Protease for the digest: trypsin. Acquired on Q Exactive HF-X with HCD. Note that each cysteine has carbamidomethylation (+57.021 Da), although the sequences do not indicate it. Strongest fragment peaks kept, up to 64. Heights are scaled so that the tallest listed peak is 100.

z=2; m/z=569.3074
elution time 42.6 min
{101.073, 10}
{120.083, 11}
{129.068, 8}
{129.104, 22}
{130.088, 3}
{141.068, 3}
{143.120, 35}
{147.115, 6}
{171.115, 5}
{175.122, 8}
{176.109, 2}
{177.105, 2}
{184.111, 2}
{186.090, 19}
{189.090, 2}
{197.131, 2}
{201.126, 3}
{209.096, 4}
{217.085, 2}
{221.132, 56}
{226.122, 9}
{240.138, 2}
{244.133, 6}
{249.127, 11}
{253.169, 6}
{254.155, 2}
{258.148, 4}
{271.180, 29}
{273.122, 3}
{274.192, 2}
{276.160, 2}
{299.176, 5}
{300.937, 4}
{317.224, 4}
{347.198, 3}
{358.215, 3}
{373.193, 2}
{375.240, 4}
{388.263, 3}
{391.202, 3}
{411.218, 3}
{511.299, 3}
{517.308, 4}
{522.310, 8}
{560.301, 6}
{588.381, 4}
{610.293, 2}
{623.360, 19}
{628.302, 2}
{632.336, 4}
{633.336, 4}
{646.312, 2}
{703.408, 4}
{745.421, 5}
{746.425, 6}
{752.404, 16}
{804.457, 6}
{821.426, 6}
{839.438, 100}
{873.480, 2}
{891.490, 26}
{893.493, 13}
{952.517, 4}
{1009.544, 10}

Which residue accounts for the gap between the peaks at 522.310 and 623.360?
The residue mass of threonine (T) is 101.048, which matches the gap of 101.050.

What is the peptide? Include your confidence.
GAGISETFTVR (confident)

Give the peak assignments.
175.12 (y1); 274.19 (y2); 375.24 (y3); 522.31 (y4); 623.36 (y5); 752.40 (y6); 839.44 (y7); 952.52 (y8); 1009.54 (y9); 129.07 (b2); 186.09 (b3); 299.18 (b4); 358.22 (y3-NH3); 821.43 (y7-H2O); 411.22 (y7-H2O(2+)); 101.07 (a2); 271.18 (a4); 560.30 (p-H2O(2+)); 143.12 (internal-GI-CO); 171.12 (internal-GI); 189.09 (internal-SE-CO); 201.13 (internal-IS); 217.09 (internal-SE); 221.13 (internal-TF-CO); 240.14 (internal-GIS-H2O); 249.13 (internal-TF); 258.15 (internal-GIS); 120.08 (immonium F)
Probable second peptide in the scan: DKFLDGLAEK/2 at m/z 568.31, with 147.12 (y1); 244.13 (b2); 276.16 (y2); 347.20 (y3); 391.20 (b3); 517.31 (y5); 632.34 (y6); 745.42 (y7)